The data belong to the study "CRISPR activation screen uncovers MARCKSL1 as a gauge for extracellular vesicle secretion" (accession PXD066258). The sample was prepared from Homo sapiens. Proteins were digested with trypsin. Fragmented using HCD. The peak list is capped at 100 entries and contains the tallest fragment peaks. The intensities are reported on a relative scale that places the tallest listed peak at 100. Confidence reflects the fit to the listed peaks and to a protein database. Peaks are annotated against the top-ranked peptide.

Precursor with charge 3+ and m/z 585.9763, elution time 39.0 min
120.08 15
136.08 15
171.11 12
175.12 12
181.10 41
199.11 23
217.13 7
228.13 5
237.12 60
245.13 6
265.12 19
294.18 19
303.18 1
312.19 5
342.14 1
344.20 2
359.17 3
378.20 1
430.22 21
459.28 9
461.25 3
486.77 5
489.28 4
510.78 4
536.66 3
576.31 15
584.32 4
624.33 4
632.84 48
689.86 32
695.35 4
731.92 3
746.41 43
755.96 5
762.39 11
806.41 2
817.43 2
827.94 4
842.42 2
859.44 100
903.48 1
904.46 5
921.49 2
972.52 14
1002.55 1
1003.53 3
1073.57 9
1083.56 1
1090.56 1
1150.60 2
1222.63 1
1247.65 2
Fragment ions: 175.12: y1 +R | 459.28: y3 +QR | 344.20: y5^2 +LD | 921.49: y7 +SF | 461.25: y7^2 | 510.78: y8^2 +V | 584.32: y9^2 +F | 632.84: y10^2 +P | 689.86: y11^2 +N | 746.41: y12^2 +I | 827.94: y13^2 +Y | 265.12: b2 +TY | 378.20: b3 +I | 903.48: y7-18 | 1002.55: y8-18 | 1003.53: y8-17 | 1150.60: y9-17 | 1247.65: y10-17 | 624.33: y10-17^2 | 817.43: b7-18 | 904.46: b8-18 | 237.12: a2 | 217.13: internal PF-28 | 228.13: internal IN | 245.13: internal PF | 359.17: internal NPF | 120.08: immonium F | 136.08: immonium Y
Best hit: TYINPFVSFLDQRR
Confidence: tentative, 50%
Competing matches: TYINPFVSFIDQRR - tentative, 50%
The sequence fits with Ile and with Leu.
Measured neutral mass: 1754.907 Da